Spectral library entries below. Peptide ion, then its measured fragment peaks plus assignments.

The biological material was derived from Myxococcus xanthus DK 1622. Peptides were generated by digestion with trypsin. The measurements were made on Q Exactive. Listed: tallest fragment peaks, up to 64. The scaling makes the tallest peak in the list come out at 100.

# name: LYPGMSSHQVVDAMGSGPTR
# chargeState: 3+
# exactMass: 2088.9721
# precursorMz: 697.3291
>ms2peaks
155.08	15
175.12	24 y1
185.17	50
199.18	8
201.12	58
207.11	18 y4-NH3++
213.16	51
227.18	14
229.12	38
249.16	95 a2
277.16	18 b2
288.20	22
326.24	22
349.16	12
363.16	46
398.69	12
412.69	29
430.24	15 y4
499.26	14 y5-H2O
517.27	14 y5
519.74	41
534.78	24
547.30	25
552.30	8
555.25	15
574.29	83 y6
587.35	19
591.32	53
595.83	12
597.24	18 internal PGMSSH
616.32	11
647.86	13
658.39	15
677.83	8 y13++
682.81	8
705.33	33 y7
715.39	11
725.31	20
744.91	8
745.42	8
766.68	10
776.37	37 y8
795.45	26
824.37	18
858.89	18 y17++
882.44	9
891.40	49 y9
898.91	11 b18-H2O++
907.42	100 y18++
910.48	13
923.45	14
931.47	23
956.54	28
990.47	41 y10
997.51	34
1038.46	14
1068.54	45
1089.54	24 y11
1093.60	9
1109.51	13
1181.63	35
1190.65	33
1217.60	16 y12
1304.70	14
Est. probability: 99%

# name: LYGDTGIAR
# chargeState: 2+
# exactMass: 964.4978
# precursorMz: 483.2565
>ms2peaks
70.07	16
72.08	12
74.06	3 imm T
84.05	4
84.08	7
86.10	100 imm L/I
87.06	3
88.04	1 imm D
101.07	3
102.06	2
104.05	7
110.07	6
112.09	3 imm R-NH3
120.08	27
129.10	18
130.09	4
136.08	97 imm Y
141.10	3
143.12	5 internal GI-CO
147.11	6
157.13	2 internal IA-CO
169.10	4
171.11	2 internal GI
175.12	16 y1
184.07	2
185.13	2 internal IA
197.13	1
217.10	3
221.09	2 internal YG
229.13	2 y2-NH3
235.11	4
235.14	2
246.16	3 y2
246.18	3
249.16	62 a2
263.10	7
277.15	7 b2
316.18	2
334.18	2 b3
336.12	2 internal YGD
367.16	3
385.17	2
416.21	1
416.26	6 y4
426.72	1 y8++
444.21	2
465.27	3
517.31	30 y5
631.35	3
632.34	7 y6
671.35	2 y7-H2O
672.34	2 y7-NH3
689.36	67 y7
702.38	3
852.42	21 y8
Est. probability: 99%

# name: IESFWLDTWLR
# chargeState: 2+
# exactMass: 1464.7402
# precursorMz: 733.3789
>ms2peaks
101.07	8
102.06	17 imm E
110.07	22
120.08	62 imm F
129.10	28
133.06	8
136.08	27
138.00	5
138.01	6
143.12	5
147.11	8
155.08	7
156.08	14
159.09	60 imm W
169.10	8
169.13	5
173.13	5
175.12	50 y1
183.15	8
185.13	6
187.14	15
197.13	8
197.17	15
199.07	5 internal ES-H2O
201.09	7
201.12	8
207.11	22
212.10	5
215.14	100 a2
217.08	6 internal ES
225.16	7
226.12	6
243.13	76 b2
260.20	5
268.66	5
271.18	5 y2-NH3
282.18	6
298.19	9
312.16	22 b3-H2O
330.17	24 b3
365.26	7
371.24	8
449.24	5
471.22	6
510.80	6
560.34	9
568.27	17
572.31	7
575.33	24 y4
601.86	27
609.33	8
610.86	9
611.36	6
690.36	44 y5
768.42	6
803.44	61 y6
813.42	20
912.49	8
989.52	64 y7
1136.58	26 y8
1220.71	7
1223.63	65 y9
1225.61	10
1352.65	8 y10
Est. probability: 99%

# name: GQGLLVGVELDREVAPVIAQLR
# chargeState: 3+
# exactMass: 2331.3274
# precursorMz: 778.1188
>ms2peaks
163.11	8
169.06	20 b2-NH3
169.13	9 internal PV-CO
171.11	14 internal GL
173.13	7
175.12	19 y1
185.16	10 internal LV-CO
186.09	43 b2
187.14	20
197.13	8 internal PV
201.12	16
213.16	6 internal LV
215.14	9
226.08	9 b3-NH3
235.11	4
242.15	9 internal QL
243.11	46 b3
254.15	8
284.20	13 internal GLL
298.18	4
299.17	4 internal QGL
311.17	15
314.21	10
315.13	8
321.16	8
328.20	16 a4
339.17	7 b4-NH3
356.19	14 b4
395.23	7
398.75	4 y7++
410.24	7
424.26	17
434.24	4
441.28	10 a5
452.25	9 b5-NH3
454.30	4
469.28	7 b5
523.32	8
540.35	4
600.38	8 y5
626.38	20 y11++
635.36	10
683.89	6 y12++
740.43	8 y13++
796.50	27 y7
804.96	9 y14++
805.46	10 y14++ 13C
854.49	12 y15++
865.47	8
867.55	14 y8
883.00	100 y16++
898.47	4
903.43	8
922.00	4
932.54	79 y17++
969.51	7
989.08	65 y18++
995.55	8
1044.57	4
1045.61	7 y19++
1046.11	13 y19++ 13C
1046.58	4
1074.13	41 y20++
1074.63	67 y20++ 13C
Est. probability: 99%

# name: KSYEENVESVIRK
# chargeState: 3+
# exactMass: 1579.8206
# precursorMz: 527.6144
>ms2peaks
110.07	64
115.09	6
120.08	41
129.10	94 y1-H2O
130.09	18 y1-NH3
136.08	49 imm Y
141.07	10
141.10	14
143.12	63
147.11	25 y1
155.08	12
157.13	6
159.08	11
159.11	12
169.10	20
169.13	6
171.08	6
171.11	31
173.13	7
175.12	59
181.10	6 b3-H2O++
183.11	6
185.16	18
186.12	7
187.14	6
197.13	11
201.12	22
213.16	15
221.13	40
223.11	17
229.12	7
244.09	6
244.17	6
248.16	14
249.12	16
251.10	12
288.20	21
292.13	12
334.69	6
357.22	6 y6-H2O++
379.20	7 b3
416.30	29 y3
474.31	28
508.24	6 b4
515.37	19 y4
517.75	13
571.32	12
582.28	13
584.36	6
585.34	6
602.40	100 y5
637.29	21 b5
655.82	6
668.37	80
706.33	7
713.43	16 y6-H2O
716.29	13
731.44	81 y6
734.30	38 b6-NH3
751.33	52 b6
752.32	12
830.51	6 y7
833.38	11 b7-NH3
850.39	23 b7
Est. probability: 99%